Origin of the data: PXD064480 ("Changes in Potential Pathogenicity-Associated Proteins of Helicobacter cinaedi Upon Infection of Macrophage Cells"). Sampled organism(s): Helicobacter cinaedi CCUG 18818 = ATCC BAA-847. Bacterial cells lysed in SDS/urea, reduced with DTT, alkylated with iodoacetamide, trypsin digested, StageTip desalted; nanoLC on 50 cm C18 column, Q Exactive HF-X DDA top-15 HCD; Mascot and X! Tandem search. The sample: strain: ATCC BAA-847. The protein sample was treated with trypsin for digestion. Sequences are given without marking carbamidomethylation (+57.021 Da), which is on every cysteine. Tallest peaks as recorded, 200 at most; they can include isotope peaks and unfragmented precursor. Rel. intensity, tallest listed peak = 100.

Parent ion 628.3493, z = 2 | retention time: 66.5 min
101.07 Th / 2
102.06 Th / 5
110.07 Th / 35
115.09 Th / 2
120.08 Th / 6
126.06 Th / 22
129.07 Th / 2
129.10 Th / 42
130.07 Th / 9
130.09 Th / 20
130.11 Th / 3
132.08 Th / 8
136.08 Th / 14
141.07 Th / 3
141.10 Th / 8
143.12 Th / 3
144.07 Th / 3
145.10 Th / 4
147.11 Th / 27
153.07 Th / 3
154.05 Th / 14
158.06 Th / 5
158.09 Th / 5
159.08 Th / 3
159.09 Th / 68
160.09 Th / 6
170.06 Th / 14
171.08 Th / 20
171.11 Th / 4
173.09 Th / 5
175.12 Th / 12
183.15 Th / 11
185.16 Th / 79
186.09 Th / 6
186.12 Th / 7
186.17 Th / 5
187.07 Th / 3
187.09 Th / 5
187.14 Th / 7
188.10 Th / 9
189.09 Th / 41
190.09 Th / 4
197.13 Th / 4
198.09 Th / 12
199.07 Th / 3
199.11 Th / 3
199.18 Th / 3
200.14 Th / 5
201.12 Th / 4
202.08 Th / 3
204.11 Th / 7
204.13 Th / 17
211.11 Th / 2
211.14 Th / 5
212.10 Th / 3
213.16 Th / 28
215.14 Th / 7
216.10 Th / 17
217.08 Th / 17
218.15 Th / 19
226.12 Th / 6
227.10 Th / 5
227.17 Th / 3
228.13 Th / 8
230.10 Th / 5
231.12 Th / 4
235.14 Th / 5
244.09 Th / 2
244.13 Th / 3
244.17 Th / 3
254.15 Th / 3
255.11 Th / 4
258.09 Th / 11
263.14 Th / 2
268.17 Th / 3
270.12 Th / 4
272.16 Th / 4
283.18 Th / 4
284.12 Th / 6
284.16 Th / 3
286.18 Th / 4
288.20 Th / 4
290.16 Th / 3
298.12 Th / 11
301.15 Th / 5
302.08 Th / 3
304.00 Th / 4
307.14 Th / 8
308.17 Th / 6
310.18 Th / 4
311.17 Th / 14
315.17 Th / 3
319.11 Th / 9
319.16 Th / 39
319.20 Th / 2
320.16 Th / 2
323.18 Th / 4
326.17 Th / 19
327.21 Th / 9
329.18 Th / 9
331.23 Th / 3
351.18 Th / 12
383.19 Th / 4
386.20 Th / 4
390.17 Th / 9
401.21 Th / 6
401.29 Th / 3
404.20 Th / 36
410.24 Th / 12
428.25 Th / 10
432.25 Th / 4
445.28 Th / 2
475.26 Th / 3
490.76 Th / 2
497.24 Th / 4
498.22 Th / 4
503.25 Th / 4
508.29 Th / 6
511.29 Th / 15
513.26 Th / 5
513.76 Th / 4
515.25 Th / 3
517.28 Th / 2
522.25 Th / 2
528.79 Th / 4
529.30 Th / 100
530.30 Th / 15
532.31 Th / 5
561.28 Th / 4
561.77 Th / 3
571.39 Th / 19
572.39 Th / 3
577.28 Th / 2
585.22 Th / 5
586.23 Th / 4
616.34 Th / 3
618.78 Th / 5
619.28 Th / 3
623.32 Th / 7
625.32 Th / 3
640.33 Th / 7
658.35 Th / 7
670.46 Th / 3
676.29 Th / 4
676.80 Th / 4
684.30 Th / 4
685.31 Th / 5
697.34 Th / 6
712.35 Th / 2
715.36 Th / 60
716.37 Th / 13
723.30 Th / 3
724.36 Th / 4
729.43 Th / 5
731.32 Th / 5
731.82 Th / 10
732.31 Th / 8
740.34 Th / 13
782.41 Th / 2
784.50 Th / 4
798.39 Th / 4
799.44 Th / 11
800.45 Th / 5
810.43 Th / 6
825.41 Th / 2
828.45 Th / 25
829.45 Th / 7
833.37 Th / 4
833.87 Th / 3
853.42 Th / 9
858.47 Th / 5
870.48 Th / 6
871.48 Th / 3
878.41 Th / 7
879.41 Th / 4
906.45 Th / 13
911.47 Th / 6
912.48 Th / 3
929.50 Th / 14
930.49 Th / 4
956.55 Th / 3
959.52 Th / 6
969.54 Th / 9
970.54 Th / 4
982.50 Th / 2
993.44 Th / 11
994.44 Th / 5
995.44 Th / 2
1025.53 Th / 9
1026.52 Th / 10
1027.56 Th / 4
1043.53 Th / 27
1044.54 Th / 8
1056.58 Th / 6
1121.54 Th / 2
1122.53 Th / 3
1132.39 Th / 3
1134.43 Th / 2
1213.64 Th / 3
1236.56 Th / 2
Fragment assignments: immonium E (102.06), y1-H2O (129.10), y1-NH3 (130.09), y1-H2O+i (130.11), y1 (147.11), a2 (185.16), y2-H2O (186.12), a2+i (186.17), y2 (204.13), b2 (213.16), internal TLG-H2O (254.15), internal TLG (272.16), internal GEP (284.12), y3-H2O (301.15), b3-NH3 (310.18), internal INT-H2O (311.17), y3 (319.16), y3+i (320.16), internal PID (326.17), b3 (327.21), internal INT (329.18), internal PIDG (383.19), internal TLGE (401.21), b4-H2O (410.24), b4 (428.25), y4 (432.25), y5-H2O (511.29), y5 (529.30), y5+i (530.30), y6-H2O (640.33), y6 (658.35), y7 (715.36), y7+i (716.37), y8 (828.45), y8+i (829.45), y9 (929.50), y9+i (930.49), y10-H2O (1025.53), y10-NH3 (1026.52), y10 (1043.53), y10+i (1044.54)
Sequences that fit:
  VINTLGEPIDGK [0.99]
Error: +1.7 ppm | Intensity explained: 40% | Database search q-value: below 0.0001 | Organism: Helicobacter cinaedi | Neutral mass: 1254.684 Da | Stretches of unproven order: V1-I2
Probable second peptide in the scan: SNPTEIEQALR [z=2] - y1 (175.12), b2 (202.08), y2 (288.20), y5 (616.34), y6 (729.43), y7 (858.47), y8 (959.52)